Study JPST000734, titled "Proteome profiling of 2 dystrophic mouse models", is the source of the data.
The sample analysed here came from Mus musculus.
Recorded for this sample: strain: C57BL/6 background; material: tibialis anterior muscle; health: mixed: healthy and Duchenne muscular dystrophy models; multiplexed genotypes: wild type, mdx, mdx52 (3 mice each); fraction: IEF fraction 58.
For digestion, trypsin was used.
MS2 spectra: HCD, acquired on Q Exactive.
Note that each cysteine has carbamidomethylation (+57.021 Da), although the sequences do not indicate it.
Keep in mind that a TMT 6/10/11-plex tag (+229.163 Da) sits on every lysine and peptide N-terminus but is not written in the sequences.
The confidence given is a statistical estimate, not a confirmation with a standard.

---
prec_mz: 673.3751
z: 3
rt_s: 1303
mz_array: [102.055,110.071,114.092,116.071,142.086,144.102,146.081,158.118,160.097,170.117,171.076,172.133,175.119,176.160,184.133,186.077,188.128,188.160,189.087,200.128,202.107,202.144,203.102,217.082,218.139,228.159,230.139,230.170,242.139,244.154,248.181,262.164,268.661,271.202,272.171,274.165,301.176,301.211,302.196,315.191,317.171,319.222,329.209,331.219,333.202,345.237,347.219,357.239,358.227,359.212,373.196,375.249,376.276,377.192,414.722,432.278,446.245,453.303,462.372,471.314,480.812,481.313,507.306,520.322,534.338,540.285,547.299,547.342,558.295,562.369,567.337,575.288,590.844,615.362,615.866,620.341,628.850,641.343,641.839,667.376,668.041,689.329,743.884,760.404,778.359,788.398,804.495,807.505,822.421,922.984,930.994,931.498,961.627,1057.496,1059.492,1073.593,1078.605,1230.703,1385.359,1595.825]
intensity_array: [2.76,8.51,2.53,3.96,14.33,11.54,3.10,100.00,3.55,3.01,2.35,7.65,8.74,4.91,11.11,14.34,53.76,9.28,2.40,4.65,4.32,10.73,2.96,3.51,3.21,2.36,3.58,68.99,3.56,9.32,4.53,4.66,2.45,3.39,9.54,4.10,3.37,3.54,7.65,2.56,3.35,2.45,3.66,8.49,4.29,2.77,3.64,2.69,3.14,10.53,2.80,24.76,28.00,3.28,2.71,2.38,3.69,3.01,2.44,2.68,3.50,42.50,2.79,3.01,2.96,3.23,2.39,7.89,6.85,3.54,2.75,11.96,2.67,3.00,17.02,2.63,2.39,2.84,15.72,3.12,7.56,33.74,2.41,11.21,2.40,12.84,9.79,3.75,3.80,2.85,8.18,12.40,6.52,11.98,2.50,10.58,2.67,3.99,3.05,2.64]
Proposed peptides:
1. ESENVPGDGKGNK, 0.99
PTMs: only the fixed ones; Elemental formula: C77[13C]12H147N20[15N]3O29; Monoisotopic mass: 2017.1049 Da; Bond coverage: 9 of 12; Organism: Mus musculus; Order not shown by the fragments: G7-D8, G9-K10, G11-N12
Assignments: imm. E = 102.055, tag ion = 230.170, a1 = 331.219, b1 = 359.212, y1 = 376.276, b2 = 446.245, y5 2+ = 481.313, a3 = 547.299, y3 = 547.342, y7 2+ = 567.337, b3 = 575.288, y8 2+ = 615.866, parent-H2O 3+ = 667.376, b4 = 689.329, a5 = 760.404, b5 = 788.398, y5 = 961.627, b8 = 1057.496